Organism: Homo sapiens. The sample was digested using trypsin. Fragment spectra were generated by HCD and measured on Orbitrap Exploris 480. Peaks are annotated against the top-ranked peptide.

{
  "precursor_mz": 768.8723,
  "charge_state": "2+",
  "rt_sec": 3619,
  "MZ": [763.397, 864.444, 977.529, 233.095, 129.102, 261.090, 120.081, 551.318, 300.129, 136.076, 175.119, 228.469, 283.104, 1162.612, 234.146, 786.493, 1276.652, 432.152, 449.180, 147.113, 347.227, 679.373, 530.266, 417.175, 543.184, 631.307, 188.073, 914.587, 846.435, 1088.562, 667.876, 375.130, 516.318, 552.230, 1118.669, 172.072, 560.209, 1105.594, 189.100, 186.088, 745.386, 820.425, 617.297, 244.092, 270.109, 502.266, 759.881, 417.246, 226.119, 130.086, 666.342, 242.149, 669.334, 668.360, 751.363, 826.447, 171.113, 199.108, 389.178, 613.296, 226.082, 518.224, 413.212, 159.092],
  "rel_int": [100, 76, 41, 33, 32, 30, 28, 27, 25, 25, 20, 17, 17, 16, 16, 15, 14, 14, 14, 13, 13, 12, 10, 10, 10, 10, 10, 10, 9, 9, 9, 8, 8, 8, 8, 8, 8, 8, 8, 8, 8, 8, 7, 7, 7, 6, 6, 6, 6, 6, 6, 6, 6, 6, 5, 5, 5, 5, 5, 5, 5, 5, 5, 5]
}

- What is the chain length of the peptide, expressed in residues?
  Its length is 14 residues.

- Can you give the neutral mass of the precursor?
  1535.730 Da; that is (m/z − 1.00728) times 2.

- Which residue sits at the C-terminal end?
  That is lysine (K).

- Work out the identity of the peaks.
  y7 at 763.397, y8 at 864.444, y9 at 977.529, a2 at 233.095, y1-H2O at 129.102, b2 at 261.090, immonium F at 120.081, y5 at 551.318, NGQ internal at 300.129, y11 at 1162.612, y2 at 234.146, y12 at 1276.652, b4 at 432.152, y1 at 147.113, y3 at 347.227, PDGF internal at 417.175, b5-NH3 at 543.184, y8-H2O at 846.435, y10-NH3 at 1088.562, b3 at 375.130, NG internal at 172.072, b5 at 560.209, y10 at 1105.594, GQ internal at 186.088, y7-H2O at 745.386, EN internal at 244.092, PDG internal at 270.109, y1-NH3 at 130.086, y6 at 666.342, QI internal at 242.149, TP-CO internal at 171.113, TP internal at 199.108, EN-H2O internal at 226.082, NGQI internal at 413.212

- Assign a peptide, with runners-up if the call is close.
  1. MENGQITPDGFLSK - firm

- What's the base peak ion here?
  m/z 763.397 is labelled y7, which refers to the last 7 residues (PDGFLSK), charge 1+.

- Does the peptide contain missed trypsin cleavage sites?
  Missed cleavages: none.

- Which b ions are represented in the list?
  b2, b3, b4 and b5.